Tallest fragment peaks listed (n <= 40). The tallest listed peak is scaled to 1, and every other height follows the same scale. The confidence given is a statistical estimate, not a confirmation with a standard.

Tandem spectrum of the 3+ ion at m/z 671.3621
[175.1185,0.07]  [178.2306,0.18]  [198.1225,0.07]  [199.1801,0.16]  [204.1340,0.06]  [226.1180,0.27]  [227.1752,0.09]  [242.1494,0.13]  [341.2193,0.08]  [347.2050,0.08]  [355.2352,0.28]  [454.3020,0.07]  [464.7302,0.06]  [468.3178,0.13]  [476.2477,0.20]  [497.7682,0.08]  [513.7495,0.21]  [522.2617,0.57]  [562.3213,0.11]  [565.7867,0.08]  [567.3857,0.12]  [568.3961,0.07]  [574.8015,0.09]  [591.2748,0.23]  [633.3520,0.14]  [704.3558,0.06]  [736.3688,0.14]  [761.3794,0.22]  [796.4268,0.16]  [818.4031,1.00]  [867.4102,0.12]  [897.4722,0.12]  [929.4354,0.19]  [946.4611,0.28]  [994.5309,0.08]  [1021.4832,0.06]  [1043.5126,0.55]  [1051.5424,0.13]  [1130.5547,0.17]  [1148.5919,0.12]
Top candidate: LLQLVVDTSPQGGLDEATR (near certain)
Precursor error: +2.9 ppm; Share of listed intensity explained: 75%; Bonds covered: 14 of 18; Neutral mass: 2011.064 Da; Order taken from the database: V6-T8, A17-T18
Fragment matches: 175.1185 -> y1, 198.1225 -> internal PQ-CO, 199.1801 -> a2, 226.1180 -> internal PQ, 227.1752 -> b2, 242.1494 -> internal LQ, 341.2193 -> internal QLV, 347.2050 -> y3, 355.2352 -> b3, 454.3020 -> internal LQLV, 464.7302 -> y9-H2O²⁺, 468.3178 -> b4, 476.2477 -> y4, 513.7495 -> y10-NH3²⁺, 522.2617 -> y10²⁺, 567.3857 -> b5, 591.2748 -> y5, 704.3558 -> y6, 761.3794 -> y7, 818.4031 -> y8, 929.4354 -> y9-NH3, 946.4611 -> y9, 1043.5126 -> y10, 1130.5547 -> y11

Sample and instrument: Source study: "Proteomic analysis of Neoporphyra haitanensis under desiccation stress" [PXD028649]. Sample source (organism): Pyropia haitanensis. The sample: material: thalli; treatment: hydrated (control). Protein digestion was performed with trypsin. Data were collected with HCD fragmentation on Orbitrap Fusion Lumos.